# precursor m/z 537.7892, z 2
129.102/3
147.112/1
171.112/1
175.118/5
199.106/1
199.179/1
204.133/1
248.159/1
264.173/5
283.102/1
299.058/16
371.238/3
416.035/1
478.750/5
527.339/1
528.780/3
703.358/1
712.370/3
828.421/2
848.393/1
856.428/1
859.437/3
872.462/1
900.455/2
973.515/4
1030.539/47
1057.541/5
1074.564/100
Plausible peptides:
- TPFSDRPVR: very high, 99%
Modified residues: none
Elemental formula: C47H75N15O14
Precursor error: +1.9 ppm
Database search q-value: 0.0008
Neutral mass: 1073.564 Da
Annotation: 171.112 = a2+; 175.118 = y1+; 199.106 = b2+; 264.173 = y4++; 371.238 = y3+; 478.750 = y8-NH3++; 527.339 = y4+; 528.780 = p-H2O++; 712.370 = y6-NH3+; 859.437 = y7-NH3+; 872.462 = a8+; 900.455 = b8+; 973.515 = y8+; 1074.564 = p+

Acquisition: Origin (species): Arabidopsis thaliana. Experimental condition: strain: Col-0; extract: anti-YFP co-immunoprecipitate. For digestion, trypsin was used. The experiment used Q Exactive as its mass spectrometer. Charge deconvolution was applied to those fragments whose charge was readable.